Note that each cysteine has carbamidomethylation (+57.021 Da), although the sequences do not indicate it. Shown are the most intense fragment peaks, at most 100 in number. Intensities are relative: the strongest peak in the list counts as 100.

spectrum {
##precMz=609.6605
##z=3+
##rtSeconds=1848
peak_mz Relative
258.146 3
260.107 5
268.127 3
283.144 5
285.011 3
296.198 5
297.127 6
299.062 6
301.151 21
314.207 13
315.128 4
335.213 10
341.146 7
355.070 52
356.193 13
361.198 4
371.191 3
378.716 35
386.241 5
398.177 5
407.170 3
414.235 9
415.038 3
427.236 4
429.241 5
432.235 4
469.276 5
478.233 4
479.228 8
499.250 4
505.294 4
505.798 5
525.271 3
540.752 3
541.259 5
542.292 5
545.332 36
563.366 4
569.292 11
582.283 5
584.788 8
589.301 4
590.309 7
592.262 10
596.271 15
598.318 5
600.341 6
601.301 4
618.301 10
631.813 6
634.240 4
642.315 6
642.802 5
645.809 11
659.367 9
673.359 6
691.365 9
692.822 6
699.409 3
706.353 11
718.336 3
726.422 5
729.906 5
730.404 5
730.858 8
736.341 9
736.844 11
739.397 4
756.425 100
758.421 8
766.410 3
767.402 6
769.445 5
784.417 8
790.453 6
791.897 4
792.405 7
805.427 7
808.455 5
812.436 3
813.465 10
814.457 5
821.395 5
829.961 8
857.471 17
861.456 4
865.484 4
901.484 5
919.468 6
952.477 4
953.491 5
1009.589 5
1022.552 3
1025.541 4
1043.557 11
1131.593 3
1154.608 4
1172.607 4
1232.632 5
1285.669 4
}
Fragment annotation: 545.332 is y5+; 659.367 is y6+; 756.425 is y7+; 378.716 is y7++; 857.471 is y8+; 429.241 is y8++; 1043.557 is y9+; 1172.607 is y10+; 1285.669 is y11+; 301.151 is b3+; 414.235 is b4+; 542.292 is b5+; 784.417 is b7+; 739.397 is y7-NH3+; 1025.541 is y9-H2O+; 812.436 is y14-NH3++; 861.456 is y15-H2O++; 283.144 is b3-H2O+; 525.271 is b5-NH3+; 766.410 is b7-H2O+; 767.402 is b7-NH3+; 952.477 is b8-H2O+; 386.241 is a4+; 356.193 is internal-NIQ; 371.191 is internal-QLE; 469.276 is internal-NIQL
Candidate peptides:
#1 SVNIQLEWTPNPSTLK (99%)
Chemical formula: C82H131N21O26; Share of listed intensity explained: 40%; Bond coverage: 9 of 15; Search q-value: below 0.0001; Source protein: NifU family protein (MXAN_6021, Q1CZL7); Organism: Myxococcus xanthus; Observed mass: 1825.960 Da; Residues the ladder does not order: S1-N3, P12-K16
Probably co-isolated: NKDFTDRDAQVLGLSTDSEFVHHAWR [z=5] - 361.198 is y2+; 432.235 is y3+; 569.292 is y4+; 706.353 is y5+; 805.427 is y6+

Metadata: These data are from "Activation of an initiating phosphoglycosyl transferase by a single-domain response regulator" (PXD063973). The material is from Myxococcus xanthus DK 1622. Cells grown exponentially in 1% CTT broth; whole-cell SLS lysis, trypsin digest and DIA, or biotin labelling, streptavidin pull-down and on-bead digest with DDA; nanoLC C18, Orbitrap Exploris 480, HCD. Sample details: strain: DK1622 background; material: cells. Peptides were produced with trypsin as the protease. Mass spectrometer Orbitrap Exploris 480, fragmentation HCD.